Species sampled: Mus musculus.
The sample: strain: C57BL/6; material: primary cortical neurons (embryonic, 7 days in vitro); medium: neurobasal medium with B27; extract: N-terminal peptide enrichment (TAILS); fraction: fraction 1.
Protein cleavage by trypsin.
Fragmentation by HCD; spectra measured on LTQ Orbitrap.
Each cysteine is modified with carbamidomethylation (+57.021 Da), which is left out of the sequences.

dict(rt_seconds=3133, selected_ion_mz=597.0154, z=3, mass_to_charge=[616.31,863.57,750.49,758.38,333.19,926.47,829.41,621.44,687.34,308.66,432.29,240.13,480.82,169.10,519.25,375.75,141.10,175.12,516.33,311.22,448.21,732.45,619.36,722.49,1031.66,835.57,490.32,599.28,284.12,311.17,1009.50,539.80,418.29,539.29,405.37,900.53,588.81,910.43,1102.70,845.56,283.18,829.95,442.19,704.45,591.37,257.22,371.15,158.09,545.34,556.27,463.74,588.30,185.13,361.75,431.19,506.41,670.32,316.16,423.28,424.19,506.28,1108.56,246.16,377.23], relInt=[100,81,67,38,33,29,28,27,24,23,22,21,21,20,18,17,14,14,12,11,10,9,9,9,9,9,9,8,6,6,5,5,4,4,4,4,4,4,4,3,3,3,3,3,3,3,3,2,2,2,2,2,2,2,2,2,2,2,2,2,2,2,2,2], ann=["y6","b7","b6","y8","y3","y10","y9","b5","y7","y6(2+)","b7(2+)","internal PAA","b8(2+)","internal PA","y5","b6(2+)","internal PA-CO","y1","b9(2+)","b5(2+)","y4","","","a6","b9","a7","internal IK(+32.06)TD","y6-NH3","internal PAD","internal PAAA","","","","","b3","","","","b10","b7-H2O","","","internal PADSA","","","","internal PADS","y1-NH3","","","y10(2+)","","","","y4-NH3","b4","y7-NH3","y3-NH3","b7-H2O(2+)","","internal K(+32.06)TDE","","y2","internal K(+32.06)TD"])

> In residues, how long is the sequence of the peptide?
Number of residues: 17.

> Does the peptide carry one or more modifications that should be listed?
Yes, the following: a deuterated dimethyl label on the N-terminus and a deuterated dimethyl label on K3.

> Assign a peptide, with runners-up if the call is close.
1. (+32.06)-VIK(+32.06)TDELPAAAPADSAR [probable, 90%]